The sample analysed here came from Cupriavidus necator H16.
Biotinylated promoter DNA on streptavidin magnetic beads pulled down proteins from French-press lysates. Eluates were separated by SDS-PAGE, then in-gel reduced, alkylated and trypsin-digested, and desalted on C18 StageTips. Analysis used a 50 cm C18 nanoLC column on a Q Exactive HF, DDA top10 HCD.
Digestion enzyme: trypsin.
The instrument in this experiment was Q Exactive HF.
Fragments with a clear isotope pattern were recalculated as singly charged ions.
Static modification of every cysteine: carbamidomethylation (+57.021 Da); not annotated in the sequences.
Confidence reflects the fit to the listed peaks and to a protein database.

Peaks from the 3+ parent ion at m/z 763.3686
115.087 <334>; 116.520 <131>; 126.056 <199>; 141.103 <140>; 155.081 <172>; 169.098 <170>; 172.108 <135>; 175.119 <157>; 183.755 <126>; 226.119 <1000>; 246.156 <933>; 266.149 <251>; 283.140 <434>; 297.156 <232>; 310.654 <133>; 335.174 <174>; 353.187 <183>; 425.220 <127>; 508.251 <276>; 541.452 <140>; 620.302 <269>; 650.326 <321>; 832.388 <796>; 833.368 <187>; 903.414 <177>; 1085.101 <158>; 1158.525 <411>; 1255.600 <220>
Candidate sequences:
1) AAPQPGQPGAASPPASAPDASTDAR (fairly confident, 90%)
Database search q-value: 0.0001; Protein match: Protein HflK (hflC2, Q0K969); Location: 416-440; Species: Cupriavidus necator; Precursor neutral mass: 2287.084 Da
Identified fragments:
a2 115.087
int(AP-CO) 141.103
int(PG) 155.081
int(AP) 169.098
y1 175.119
int(PQ) 226.119
y2 246.156
int(PPA) 266.149
int(QPG) 283.140
int(APQ) 297.156
y6++ 310.654
int(PQPGQ) 508.251
y6 620.302
b7 650.326
y8 832.388
y9 903.414
y12 1158.525
y13 1255.600